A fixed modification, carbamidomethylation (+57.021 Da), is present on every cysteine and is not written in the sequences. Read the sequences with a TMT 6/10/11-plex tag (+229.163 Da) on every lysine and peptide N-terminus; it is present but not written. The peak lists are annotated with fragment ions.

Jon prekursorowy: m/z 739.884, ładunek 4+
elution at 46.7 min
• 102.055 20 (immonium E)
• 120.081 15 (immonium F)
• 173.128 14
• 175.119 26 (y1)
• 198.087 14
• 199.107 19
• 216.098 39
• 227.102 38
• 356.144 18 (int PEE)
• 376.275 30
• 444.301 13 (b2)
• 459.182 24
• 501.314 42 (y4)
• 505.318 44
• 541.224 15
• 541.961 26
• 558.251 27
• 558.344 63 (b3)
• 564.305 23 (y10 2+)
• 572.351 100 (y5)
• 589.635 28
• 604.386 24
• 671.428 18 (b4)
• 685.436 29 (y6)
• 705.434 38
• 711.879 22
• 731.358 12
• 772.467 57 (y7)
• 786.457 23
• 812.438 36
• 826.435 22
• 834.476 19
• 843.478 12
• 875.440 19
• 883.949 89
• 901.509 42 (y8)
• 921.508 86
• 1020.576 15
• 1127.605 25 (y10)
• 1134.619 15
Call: TLNINGVEHNM[+15.9949]FVDPEESLANVLR [90%]
Elemental formula: C125[13C]4H207N34[15N]O42S | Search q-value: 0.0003 | Order not shown by the fragments: T1-L2, N5-D14, P15-E16, N21-L23

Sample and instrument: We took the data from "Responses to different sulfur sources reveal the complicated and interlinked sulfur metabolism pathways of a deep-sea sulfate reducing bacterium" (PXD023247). This sample is of Oceanidesulfovibrio marinus origin. Sample conditions: run type: fraction series; strain: CS1; material: cells. Enzyme used for proteolysis: trypsin. Which instrument and fragmentation? Q Exactive Plus and HCD.